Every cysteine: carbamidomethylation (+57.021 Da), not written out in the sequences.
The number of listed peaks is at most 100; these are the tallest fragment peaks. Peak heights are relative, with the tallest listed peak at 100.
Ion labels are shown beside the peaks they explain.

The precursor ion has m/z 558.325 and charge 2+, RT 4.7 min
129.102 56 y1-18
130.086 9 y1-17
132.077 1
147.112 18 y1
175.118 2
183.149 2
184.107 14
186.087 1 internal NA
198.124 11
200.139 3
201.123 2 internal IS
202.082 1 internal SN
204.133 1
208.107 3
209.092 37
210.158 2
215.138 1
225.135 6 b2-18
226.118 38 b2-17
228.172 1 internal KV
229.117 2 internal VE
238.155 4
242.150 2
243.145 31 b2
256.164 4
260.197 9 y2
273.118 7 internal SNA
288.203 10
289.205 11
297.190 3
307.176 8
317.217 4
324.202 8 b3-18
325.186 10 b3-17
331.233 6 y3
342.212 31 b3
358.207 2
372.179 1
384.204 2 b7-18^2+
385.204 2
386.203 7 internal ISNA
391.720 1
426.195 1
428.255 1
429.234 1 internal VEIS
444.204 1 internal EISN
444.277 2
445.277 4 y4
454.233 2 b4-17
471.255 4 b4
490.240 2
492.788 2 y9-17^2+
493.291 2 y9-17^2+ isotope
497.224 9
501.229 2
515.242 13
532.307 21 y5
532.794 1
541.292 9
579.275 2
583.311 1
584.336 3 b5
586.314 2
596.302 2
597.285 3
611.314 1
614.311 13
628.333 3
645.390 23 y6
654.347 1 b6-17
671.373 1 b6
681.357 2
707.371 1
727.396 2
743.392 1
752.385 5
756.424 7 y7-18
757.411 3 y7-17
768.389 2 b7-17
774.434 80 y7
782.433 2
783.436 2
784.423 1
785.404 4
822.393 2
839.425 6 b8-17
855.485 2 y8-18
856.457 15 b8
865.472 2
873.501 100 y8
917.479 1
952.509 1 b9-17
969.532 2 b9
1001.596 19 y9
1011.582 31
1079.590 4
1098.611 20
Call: NKVEISNAIK [very high]
Elemental formula: C48H86N14O16; Calculated mass: 1114.6346 Da; Matched intensity: 66%; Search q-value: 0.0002; Precursor neutral mass: 1114.635 Da

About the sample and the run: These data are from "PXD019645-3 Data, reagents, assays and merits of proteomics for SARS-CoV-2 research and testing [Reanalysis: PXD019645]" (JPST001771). The sample: material: cells. Proteins were proteolysed with trypsin. Data acquired on Orbitrap Fusion Lumos.